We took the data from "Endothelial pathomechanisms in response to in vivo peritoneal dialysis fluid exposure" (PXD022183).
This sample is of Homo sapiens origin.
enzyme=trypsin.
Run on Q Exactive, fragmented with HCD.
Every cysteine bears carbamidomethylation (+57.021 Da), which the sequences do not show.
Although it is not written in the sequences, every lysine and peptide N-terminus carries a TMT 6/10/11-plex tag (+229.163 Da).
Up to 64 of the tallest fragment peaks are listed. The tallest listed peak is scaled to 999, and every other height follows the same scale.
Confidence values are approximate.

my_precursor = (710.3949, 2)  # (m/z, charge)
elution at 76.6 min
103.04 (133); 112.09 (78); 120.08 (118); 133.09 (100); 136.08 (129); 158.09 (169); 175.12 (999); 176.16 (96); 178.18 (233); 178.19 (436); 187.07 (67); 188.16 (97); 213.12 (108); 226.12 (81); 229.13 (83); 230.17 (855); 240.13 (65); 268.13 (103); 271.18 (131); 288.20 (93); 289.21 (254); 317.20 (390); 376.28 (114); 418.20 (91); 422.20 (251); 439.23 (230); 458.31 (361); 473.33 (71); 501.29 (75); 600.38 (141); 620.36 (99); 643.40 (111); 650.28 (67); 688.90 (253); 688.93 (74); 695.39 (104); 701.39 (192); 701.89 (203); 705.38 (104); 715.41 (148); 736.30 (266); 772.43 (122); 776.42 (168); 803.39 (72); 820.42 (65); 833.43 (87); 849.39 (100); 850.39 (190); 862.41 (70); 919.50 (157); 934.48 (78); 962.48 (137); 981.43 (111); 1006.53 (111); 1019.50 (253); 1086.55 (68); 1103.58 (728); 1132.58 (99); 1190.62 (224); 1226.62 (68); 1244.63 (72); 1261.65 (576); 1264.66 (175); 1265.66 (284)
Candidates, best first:
#1 SPSFGAGEGLLR (prob. 99%)
Modifications: only the fixed ones
Calculated monoisotopic mass: 1418.7721 Da
Precursor error: +2.2 ppm
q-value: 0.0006
Precursor neutral mass: 1418.775 Da
Peaks accounted for:
112.09  immonium R-NH3
120.08  immonium F
158.09  y_1-NH3
175.12  y_1
187.07  int(GE)
230.17  tag ion
271.18  y_2-NH3
288.20  y_2
289.21  a_1
317.20  b_1
458.31  y_4
501.29  b_3
701.39  p-H2O++
701.89  p-H2O++ 13C
705.38  b_5
715.41  y_7
772.43  y_8
776.42  b_6
833.43  b_7
919.50  y_9
934.48  a_8
962.48  b_8
1006.53  y_10
1019.50  b_9
1086.55  y_11-NH3
1103.58  y_11
1132.58  b_10